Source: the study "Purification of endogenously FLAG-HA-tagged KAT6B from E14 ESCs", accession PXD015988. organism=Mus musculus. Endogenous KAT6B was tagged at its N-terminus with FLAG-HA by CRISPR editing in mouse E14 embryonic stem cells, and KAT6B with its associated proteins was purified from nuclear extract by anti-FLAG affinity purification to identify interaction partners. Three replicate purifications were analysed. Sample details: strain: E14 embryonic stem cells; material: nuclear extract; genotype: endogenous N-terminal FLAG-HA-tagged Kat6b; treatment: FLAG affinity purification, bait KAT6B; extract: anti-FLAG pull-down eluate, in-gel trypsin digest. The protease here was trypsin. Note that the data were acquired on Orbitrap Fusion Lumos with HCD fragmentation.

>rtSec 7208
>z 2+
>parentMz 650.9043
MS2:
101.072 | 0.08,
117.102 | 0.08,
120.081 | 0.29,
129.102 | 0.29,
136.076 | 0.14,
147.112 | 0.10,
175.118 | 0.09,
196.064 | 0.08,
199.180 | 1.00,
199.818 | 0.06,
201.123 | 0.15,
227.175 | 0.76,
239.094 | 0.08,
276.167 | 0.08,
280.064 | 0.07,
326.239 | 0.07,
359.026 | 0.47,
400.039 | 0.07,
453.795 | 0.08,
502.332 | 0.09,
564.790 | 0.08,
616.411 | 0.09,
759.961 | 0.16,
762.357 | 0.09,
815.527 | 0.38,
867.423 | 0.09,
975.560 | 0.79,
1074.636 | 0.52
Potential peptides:
1) ILVC[Carbamidomethyl]SLLLLTR - 99%
PTMs: carbamidomethylation on C4
Molecular formula: C59H109N15O15S
Monoisotopic mass: 1299.7948 Da
Bonds covered: 6 of 10
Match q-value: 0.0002
Source protein: Cell division control protein 6 homolog (Cdc6, O89033)
Position in protein: 465-475
Species: Mus musculus
Measured neutral mass: 1299.794 Da
Stretches of unproven order: S5-L7
Fragment matches:
y1 175.118
y2 276.167
y4 502.332
y7 815.527
y8 975.560
y9 1074.636
b2 227.175
b3 326.239
a2 199.180
int. SL 201.123